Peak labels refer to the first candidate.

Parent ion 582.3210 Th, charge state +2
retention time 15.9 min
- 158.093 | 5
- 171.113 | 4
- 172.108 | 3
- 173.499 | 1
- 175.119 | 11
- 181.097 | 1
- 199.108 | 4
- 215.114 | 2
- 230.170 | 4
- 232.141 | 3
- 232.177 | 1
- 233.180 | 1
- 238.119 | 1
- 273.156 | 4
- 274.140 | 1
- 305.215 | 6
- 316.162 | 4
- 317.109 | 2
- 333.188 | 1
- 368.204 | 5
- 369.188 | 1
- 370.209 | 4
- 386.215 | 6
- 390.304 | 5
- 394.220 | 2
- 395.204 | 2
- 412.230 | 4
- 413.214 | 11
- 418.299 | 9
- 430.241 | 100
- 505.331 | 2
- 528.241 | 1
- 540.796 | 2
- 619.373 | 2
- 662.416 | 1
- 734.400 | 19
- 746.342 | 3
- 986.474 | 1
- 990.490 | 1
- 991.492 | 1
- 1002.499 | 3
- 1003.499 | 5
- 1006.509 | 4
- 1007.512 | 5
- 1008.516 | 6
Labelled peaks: 175.119 [y1 +R], 232.141 [y2 +G], 333.188 [y3 +T], 430.241 [y4 +P], 746.342 [y8], 418.299 [b1 +(+304.21)-I], 505.331 [b2 +S], 619.373 [b4 +GG], 734.400 [b5 +D], 158.093 [y1-NH3], 215.114 [y2-NH3], 316.162 [y3-NH3], 412.230 [y4-H2O], 413.214 [y4-NH3], 528.241 [y5-NH3], 390.304 [a1], 171.113 [internal-PT-CO], 181.097 [internal-PT-H2O], 199.108 [internal-PT], 317.109 [internal-SGGD], 305.215 [intact tag]
Proposed peptide: (+304.21)-ISGGDPTGR 99%
Molecular formula: C42[13C]7H83N13[15N]2O17; Calculated monoisotopic mass: 1162.6267 Da; Intensity explained: 76%; Cleavages seen: 7 of 8; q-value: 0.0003; From protein: Cadherin-2 (Cdh2, Q9Z1Y3); Observed mass: 1162.627 Da; Residues the ladder does not order: none

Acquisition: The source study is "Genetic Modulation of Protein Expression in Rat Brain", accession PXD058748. The sample comes from Rattus norvegicus. Sample conditions: material: whole brain. The digesting enzyme was trypsin. Fragmentation: HCD; instrument: Orbitrap Fusion.